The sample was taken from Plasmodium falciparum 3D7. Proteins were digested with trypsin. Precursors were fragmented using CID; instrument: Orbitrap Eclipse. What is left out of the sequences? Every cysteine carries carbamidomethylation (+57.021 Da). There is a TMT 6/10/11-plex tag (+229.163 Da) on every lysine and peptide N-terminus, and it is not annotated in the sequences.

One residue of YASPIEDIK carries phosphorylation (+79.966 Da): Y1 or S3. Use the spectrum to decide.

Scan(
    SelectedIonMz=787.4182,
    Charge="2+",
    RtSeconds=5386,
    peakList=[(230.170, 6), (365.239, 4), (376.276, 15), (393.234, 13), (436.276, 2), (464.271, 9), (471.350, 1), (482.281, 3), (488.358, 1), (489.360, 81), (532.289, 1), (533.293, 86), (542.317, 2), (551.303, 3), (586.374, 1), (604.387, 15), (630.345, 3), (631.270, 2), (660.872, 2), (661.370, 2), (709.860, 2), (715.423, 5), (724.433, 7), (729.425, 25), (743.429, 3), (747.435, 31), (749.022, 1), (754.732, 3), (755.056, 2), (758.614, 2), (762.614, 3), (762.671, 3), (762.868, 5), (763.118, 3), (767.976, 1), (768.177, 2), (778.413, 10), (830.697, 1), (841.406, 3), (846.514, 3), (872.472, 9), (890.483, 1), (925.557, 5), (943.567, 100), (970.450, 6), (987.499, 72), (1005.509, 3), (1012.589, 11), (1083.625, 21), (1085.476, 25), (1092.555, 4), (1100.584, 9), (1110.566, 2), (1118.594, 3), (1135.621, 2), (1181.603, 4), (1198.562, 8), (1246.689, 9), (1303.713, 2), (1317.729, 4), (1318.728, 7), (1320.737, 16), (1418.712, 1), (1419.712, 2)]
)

Modification site S3, peptide YAS[Phospho]PIEDIK. Placement on S3 fits b1 at 393.234, b2 at 464.271 and y8 at 1181.603; placement on Y1 does not.

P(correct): 99%
Ion assignments: y6 943.567; b3-H3PO4 533.293; y2 489.360; b7-H3PO4 987.499; b7 1085.476; y8-H3PO4 1083.625; y3 604.387; y1 376.276; b1 393.234; y7-H3PO4 1012.589; prec-H2O 2+ 778.413; b2 464.271; b8-H3PO4 1100.584; b6-H3PO4 872.472; b8 1198.562; whole tag 230.170; b6 970.450; y4-H2O 715.423; y6-H2O 925.557; y7-H2O 1092.555; y8 1181.603; a1 365.239; b4-H3PO4 630.345; b5 841.406; b5-H3PO4 743.429; y5 846.514; b3 631.270; y7 1110.566; y8-H3PO4 2+ 542.317; a2 436.276; y2-H2O 471.350; y3-H2O 586.374